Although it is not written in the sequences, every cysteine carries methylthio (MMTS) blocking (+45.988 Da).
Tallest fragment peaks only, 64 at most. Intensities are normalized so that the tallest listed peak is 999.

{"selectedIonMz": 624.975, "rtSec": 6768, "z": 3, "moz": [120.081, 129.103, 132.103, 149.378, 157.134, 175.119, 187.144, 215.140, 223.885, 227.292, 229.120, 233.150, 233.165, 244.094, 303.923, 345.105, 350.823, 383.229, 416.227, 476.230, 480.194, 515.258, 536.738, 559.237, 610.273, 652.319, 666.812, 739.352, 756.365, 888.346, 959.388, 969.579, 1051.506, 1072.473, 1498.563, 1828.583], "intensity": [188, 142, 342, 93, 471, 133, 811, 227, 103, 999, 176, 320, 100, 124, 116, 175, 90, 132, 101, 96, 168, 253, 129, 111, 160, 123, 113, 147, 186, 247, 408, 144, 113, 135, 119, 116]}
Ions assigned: 120.081 Imm-F, 157.134 a2, 175.119 y1, 480.194 y8 2+, 515.258 y4, 536.738 y9 2+, 610.273 y10 2+, 652.319 y5, 666.812 y11 2+, 739.352 y6, 888.346 y7, 959.388 y8, 1072.473 y9
Top candidate: ALQDLLFLACSHPENR (95%)
Calculated mass: 1871.9022 Da
Matched intensity: 35%
Backbone bonds with an ion: 9 of 15
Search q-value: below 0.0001
Residues whose order the peaks leave open: A1-L5, P13-N15

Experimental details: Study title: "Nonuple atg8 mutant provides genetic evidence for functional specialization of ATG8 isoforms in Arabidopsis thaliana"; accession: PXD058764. The sample was sourced from Arabidopsis thaliana. Sample conditions: strain: Col-0; material: seedlings, 7-day-old; extract: streptavidin pull-down of biotinylated proteins, on-bead trypsin digest. The sample was digested using trypsin. Run on Orbitrap Exploris 480, fragmented with HCD.